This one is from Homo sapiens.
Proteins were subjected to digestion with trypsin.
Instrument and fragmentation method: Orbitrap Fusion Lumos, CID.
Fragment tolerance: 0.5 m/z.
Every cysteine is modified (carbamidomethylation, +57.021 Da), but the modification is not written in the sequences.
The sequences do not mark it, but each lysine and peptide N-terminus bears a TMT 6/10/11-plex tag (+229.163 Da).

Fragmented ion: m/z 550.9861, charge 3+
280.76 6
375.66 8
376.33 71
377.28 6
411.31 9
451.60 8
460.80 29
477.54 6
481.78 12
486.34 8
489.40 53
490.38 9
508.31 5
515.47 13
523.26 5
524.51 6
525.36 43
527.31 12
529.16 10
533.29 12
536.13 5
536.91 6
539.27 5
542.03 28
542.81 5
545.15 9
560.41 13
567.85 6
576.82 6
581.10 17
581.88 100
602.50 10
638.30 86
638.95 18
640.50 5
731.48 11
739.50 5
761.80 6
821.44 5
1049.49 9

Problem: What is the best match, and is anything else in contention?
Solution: DYNQAVEILK
Chance of being right: 0.99

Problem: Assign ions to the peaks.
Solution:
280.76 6 ?
375.66 8 ?
376.33 71 y1
377.28 6 y1+i
411.31 9 b5(2+)
451.60 8 ?
460.80 29 b6(2+)
477.54 6 ?
481.78 12 ?
486.34 8 ?
489.40 53 y2
490.38 9 y2+i
508.31 5 b2
515.47 13 y7(2+)
523.26 5 ?
524.51 6 ?
525.36 43 b7(2+)
527.31 12 ?
529.16 10 ?
533.29 12 ?
536.13 5 ?
536.91 6 ?
539.27 5 ?
542.03 28 ?
542.81 5 ?
545.15 9 p-H2O(3+)
560.41 13 ?
567.85 6 ?
576.82 6 ?
581.10 17 ?
581.88 100 b8(2+)
602.50 10 y3
638.30 86 b9(2+)
638.95 18 ?
640.50 5 ?
731.48 11 y4
739.50 5 ?
761.80 6 ?
821.44 5 b5
1049.49 9 b7

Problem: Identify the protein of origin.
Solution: Intraflagellar transport protein 88 homolog (IFT88, Q13099), residues 430 to 439.

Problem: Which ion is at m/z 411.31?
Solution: m/z: 411.31 | Ion: b5(2+) | Description: the first 5 residues (DYNQA), charge 2+

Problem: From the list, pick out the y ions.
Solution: y1, y2, y3, y4 and y7.